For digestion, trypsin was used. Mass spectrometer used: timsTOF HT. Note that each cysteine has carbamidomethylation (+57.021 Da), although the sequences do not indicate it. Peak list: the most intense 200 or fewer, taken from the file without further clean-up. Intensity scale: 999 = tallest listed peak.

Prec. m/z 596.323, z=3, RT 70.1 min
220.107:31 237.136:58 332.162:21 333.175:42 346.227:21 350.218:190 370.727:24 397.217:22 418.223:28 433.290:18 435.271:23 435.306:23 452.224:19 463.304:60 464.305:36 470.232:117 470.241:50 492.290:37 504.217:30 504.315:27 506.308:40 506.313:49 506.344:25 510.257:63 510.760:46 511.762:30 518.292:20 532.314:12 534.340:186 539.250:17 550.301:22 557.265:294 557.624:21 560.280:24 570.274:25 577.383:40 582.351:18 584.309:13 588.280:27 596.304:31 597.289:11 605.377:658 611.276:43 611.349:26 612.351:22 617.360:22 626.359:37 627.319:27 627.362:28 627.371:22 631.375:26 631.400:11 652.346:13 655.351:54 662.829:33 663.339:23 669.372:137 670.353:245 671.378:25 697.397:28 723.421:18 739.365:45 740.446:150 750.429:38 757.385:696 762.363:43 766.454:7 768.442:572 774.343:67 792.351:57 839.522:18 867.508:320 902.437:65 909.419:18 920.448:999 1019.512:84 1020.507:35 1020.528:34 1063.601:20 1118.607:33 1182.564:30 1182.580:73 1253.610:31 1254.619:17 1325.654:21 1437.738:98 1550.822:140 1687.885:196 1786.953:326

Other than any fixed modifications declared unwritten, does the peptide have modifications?
No, nothing to report.

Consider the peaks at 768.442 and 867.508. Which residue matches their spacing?
The gap amounts to 99.066; the matching residue is valine (V) at residue mass 99.068.

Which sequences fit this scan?
VHLLAAYVYSLSHGEK
Estimated confidence: 0.99

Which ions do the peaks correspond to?
237.14 b2 | 333.18 y3 | 350.22 b3 | 435.27 internal HLLA | 435.31 a4 | 452.22 y4-H2O | 463.30 b4 | 464.31 b4 M+1 | 470.23 y4 | 506.34 a5 | 510.26 y9 2+ | 510.76 y9 2+ M+1 | 534.34 b5 | 539.25 y5-H2O | 550.30 b10-H2O 2+ | 557.27 y5 | 577.38 a6 | 605.38 b6 | 627.32 y11 2+ | 652.35 y6-H2O | 662.83 y12 2+ | 670.35 y6 | 739.37 y7-H2O | 740.45 a7 | 750.43 b7-H2O | 757.39 y7 | 768.44 b7 | 867.51 b8 | 902.44 y8-H2O | 920.45 y8 | 1019.51 y9 | 1020.51 y9 M+1 | 1182.58 y10 | 1253.61 y11 | 1254.62 y11 M+1 | 1437.74 y13 | 1550.82 y14 | 1687.89 y15 | 1786.95 precursor

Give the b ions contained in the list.
b2, b3, b4, b5, b6, b7 and b8.

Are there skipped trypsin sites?
The peptide contains none.

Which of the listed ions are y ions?
y3, y4, y5, y6, y7, y8, y9, y10, y11, y12, y13, y14 and y15.